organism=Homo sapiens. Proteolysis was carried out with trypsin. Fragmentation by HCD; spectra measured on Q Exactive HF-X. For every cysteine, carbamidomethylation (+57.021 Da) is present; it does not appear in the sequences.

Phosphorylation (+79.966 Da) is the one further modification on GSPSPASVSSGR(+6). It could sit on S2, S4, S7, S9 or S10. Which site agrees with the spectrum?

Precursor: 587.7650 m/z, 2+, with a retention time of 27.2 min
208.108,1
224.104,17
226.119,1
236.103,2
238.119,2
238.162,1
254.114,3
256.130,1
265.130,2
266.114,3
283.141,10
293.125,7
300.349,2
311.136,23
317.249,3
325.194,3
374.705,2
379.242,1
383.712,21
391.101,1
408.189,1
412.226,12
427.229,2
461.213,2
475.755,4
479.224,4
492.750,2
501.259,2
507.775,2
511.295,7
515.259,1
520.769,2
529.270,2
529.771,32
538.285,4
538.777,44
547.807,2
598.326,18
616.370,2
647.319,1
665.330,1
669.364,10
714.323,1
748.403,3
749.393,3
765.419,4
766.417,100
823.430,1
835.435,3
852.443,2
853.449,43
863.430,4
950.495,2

The modification resides on S2; written in full, GS(ph)PSPASVSSGR(+6). Evidence: y10++ at 475.755, y9 at 853.449 and y10 at 950.495. Fits S2. Does not fit S4. The signal assigned to y8++ at 383.712, y8 at 766.417 and y9 at 853.449 is compatible with S2 and not with S7. What is seen for y8++ at 383.712, y8 at 766.417 and y9 at 853.449 fits S2 and does not fit S9.

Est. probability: 99%
Fragment assignments: b3-H3PO4 (224.104), SPA-H2O internal (238.119), y2 (238.162), SPA internal (256.130), b4-H3PO4 (311.136), y3 (325.194), y8-H2O++ (374.705), y8++ (383.712), b4-H2O (391.101), b5-H3PO4 (408.189), y4 (412.226), y9++ (427.229), y10++ (475.755), b6-H3PO4 (479.224), y5 (511.295), parent-H3PO4++ (538.777), y6 (598.326), b8-H3PO4 (665.330), y7 (669.364), y8-H2O (748.403), y8-NH3 (749.393), y8 (766.417), y9-H2O (835.435), y9 (853.449), y10 (950.495)